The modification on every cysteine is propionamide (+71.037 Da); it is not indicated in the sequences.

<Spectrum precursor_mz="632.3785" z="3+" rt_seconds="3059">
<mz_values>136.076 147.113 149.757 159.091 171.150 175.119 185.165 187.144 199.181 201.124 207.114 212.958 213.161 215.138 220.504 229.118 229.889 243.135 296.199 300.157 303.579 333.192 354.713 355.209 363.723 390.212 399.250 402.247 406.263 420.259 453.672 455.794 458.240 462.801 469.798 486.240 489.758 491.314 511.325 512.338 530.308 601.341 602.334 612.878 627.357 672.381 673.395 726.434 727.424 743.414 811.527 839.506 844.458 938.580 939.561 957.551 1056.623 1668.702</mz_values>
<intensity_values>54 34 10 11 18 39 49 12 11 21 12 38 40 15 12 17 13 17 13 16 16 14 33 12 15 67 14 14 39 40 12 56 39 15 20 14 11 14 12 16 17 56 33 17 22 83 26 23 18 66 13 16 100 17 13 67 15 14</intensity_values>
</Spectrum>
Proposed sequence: GRLDGKVIVLTAAAQGIGR
Confidence: 99%
Alternative assignments: n/a
PTMs: none | Mass error: +1.3 ppm | Share of listed intensity explained: 53% | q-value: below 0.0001 | Organism: Bos taurus | Order taken from the database: G1-K6, G16-G18
Peaks accounted for: 175.119 y1, 402.247 y4, 530.308 y5, 601.341 y6, 672.381 y7, 743.414 y8, 844.458 y9, 957.551 y10, 1056.623 y11, 627.357 b6, 726.434 b7, 363.723 b7^2+, 839.506 b8, 420.259 b8^2+, 938.580 b9, 469.798 b9^2+, 354.713 b7-H2O^2+, 355.209 b7-NH3^2+, 185.165 int. VI-CO, 187.144 int. LT-CO, 201.124 int. LD-CO, 213.161 int. VI, 215.138 int. LT, 229.118 int. LD

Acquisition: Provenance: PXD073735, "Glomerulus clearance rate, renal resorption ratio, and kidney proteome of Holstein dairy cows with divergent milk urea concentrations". Taxon: Bos taurus. Conditions of this sample: strain: German Holstein; material: kidney cortex and medulla; medium: total mixed ration, 15% crude protein. The digest was prepared with trypsin. These spectra were measured on Q Exactive HF.